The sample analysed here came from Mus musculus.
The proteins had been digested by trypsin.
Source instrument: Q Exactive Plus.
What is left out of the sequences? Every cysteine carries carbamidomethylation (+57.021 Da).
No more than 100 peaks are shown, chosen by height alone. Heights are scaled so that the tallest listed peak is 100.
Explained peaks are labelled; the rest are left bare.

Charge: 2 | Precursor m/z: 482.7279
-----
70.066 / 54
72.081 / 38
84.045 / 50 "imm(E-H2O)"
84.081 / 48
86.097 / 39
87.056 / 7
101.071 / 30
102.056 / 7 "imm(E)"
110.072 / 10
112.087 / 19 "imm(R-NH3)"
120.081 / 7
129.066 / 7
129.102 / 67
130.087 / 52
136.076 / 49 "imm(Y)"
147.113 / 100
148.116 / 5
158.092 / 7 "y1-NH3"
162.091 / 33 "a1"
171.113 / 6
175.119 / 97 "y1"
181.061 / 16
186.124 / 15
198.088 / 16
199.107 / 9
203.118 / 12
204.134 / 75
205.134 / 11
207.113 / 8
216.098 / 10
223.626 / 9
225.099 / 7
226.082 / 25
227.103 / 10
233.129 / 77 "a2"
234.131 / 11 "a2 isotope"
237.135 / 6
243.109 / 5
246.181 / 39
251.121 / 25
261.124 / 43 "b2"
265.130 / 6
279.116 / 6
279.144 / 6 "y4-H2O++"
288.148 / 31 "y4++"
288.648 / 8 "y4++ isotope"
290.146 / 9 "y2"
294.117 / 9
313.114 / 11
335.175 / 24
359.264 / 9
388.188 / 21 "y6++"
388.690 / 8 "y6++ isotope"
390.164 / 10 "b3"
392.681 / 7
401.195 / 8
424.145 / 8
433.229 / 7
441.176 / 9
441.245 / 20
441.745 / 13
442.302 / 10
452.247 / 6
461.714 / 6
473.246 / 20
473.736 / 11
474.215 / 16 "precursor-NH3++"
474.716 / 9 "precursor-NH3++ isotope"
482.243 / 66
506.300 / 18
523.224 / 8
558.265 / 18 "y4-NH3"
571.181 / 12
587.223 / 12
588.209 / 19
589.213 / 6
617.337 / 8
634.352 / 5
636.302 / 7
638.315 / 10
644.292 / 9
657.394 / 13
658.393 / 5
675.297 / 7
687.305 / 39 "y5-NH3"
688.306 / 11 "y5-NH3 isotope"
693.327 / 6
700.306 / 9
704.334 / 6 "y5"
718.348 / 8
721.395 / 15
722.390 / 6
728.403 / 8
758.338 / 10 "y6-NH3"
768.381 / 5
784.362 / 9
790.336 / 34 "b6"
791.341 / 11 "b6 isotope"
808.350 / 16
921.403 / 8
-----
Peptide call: [Delta:H(2)C(2)]-YAEERDR
How sure: very likely
Alternatives: none found
PTMs: an acetaldehyde adduct on the N-terminus
Calculated mass: 963.4410 Da
Share of listed intensity explained: 34%
Bonds covered: 5 of 6
Measured neutral mass: 963.441 Da
Residues the ladder does not order: E4-R5